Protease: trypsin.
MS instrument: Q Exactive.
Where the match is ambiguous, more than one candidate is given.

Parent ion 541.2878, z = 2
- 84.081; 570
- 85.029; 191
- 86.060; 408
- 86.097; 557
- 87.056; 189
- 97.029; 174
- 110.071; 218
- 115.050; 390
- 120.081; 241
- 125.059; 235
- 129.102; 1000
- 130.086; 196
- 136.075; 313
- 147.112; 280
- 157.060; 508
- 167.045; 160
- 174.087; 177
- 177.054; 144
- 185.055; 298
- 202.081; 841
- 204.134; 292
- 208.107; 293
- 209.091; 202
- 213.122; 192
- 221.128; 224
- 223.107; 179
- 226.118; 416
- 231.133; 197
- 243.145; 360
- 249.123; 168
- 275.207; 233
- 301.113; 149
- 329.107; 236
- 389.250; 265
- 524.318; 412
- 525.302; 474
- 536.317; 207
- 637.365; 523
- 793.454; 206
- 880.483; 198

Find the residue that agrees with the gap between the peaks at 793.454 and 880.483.
Gap 87.029: serine (S), residue mass 87.032.

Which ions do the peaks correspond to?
{"147.112": "y1", "275.207": "y2", "389.250": "y3", "536.317": "y4", "637.365": "y5", "793.454": "y7", "880.483": "y8", "202.081": "b2", "129.102": "y1-H2O", "130.086": "y1-NH3", "185.055": "b2-NH3", "329.107": "b4-NH3", "174.087": "a2", "84.081": "immonium K-NH3", "87.056": "immonium N", "120.081": "immonium F"}

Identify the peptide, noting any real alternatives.
SNSGVTFNKK - 99%

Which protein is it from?
Acetyltransferase (GNAT) family protein (eglA, O74705), residues 78 to 87; it is shared, with other genes numbering 1.

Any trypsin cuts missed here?
1 missed, following K9.